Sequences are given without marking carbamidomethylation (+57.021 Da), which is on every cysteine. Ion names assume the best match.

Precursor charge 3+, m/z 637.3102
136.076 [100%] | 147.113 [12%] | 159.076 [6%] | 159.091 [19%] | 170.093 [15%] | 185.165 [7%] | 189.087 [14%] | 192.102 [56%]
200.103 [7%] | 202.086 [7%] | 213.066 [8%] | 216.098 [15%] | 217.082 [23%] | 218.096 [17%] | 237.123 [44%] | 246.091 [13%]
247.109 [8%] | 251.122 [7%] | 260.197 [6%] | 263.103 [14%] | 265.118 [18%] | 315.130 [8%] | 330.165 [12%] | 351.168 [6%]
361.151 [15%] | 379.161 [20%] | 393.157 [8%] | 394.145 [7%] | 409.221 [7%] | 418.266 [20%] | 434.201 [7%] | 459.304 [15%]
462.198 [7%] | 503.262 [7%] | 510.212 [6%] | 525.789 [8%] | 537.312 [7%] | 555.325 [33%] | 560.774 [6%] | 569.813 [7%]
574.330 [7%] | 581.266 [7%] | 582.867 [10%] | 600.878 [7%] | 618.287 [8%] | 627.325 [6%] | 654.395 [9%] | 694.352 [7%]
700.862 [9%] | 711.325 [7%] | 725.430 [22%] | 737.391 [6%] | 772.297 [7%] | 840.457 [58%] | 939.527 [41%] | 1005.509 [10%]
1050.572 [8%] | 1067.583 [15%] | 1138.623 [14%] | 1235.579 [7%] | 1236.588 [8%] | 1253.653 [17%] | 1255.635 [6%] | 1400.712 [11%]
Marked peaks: {"immonium Y": 136.076, "y1": 147.113, "SA internal": 159.076, "AQ internal": 200.103, "TN internal": 216.098, "NM-CO internal": 218.096, "a2": 237.123, "NM internal": 246.091, "b2-H2O": 247.109, "y2": 260.197, "FD internal": 263.103, "b2": 265.118, "DAQ internal": 315.130, "a3": 351.168, "b3-H2O": 361.151, "b3": 379.161, "NMF internal": 393.157, "MFD internal": 394.145, "HSAL internal": 409.221, "y4": 418.266, "FDAQ internal": 462.198, "y5-H2O": 537.312, "y5": 555.325, "y11++": 569.813, "y12++": 627.325, "y6": 654.395, "y13++": 700.862, "y7": 725.430, "b6": 772.297, "y8": 840.457, "y9": 939.527, "y10": 1067.583, "y11": 1138.623, "y12": 1253.653, "y13": 1400.712}
Proposed peptides: {"YTNMFDAQVDAVHSALK": "secure, 99%"}
Calculated mass: 1908.9040 Da | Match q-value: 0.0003

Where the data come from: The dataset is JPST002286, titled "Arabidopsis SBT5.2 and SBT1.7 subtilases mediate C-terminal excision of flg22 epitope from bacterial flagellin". Conditions of this sample: organism: Arabidopsis thaliana; strain: Columbia; material: native 2D gel piece of submerged culture medium; genotype: wild type; medium: B5 liquid medium with 1% sucrose; extract: in-gel Lys-C/trypsin digest. The peptides result from digestion with trypsin. The peptide ions were fragmented by HCD; the mass spectrometer was Q Exactive.